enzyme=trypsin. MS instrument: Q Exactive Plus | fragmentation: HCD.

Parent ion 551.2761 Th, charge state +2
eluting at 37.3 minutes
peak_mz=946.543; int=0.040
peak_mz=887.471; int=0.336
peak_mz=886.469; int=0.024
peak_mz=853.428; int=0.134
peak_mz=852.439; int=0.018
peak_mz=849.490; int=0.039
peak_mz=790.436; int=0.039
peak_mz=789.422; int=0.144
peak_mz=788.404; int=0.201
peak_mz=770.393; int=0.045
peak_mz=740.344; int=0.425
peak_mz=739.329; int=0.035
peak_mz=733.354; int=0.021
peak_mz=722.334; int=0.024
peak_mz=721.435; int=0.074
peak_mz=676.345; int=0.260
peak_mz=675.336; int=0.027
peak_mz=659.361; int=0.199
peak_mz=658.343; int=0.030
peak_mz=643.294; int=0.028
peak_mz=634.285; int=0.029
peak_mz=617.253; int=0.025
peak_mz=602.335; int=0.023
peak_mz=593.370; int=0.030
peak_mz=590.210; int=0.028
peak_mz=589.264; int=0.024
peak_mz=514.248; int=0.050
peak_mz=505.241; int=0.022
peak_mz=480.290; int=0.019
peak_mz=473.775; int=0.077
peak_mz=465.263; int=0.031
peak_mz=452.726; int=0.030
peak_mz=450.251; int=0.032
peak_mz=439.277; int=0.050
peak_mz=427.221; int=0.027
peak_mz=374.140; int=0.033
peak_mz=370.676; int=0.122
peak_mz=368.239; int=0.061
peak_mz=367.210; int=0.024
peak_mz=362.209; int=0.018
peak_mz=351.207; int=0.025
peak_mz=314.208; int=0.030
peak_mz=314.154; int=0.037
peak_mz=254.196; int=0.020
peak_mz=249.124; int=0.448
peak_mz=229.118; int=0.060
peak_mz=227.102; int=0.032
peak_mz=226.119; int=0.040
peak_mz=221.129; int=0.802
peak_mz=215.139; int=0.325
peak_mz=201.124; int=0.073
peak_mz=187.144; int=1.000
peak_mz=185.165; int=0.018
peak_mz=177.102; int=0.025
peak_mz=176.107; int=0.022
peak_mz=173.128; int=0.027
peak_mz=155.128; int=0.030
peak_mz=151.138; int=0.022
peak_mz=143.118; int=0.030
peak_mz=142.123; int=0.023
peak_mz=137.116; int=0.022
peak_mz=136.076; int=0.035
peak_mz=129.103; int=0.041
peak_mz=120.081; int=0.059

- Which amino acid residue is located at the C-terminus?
  Residue: lysine (K).

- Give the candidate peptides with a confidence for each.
  TFLPEM(ox)SEK(+4) (99%)

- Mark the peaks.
  120.081 (Imm-F); 151.138 (y(1)); 221.129 (a(2)); 249.124 (b(2)); 362.209 (b(3)); 367.210 (y(3)); 370.676 (y(6)^2+); 374.140 (PEM(ox) internal); 427.221 (y(7)^2+); 450.251 (y(4)-CH4SO); 514.248 (y(4)); 590.210 (PEM(ox)SE internal); 643.294 (y(5)); 676.345 (y(6)-CH4SO); 722.334 (y(6)-H2O); 740.344 (y(6)); 853.428 (y(7))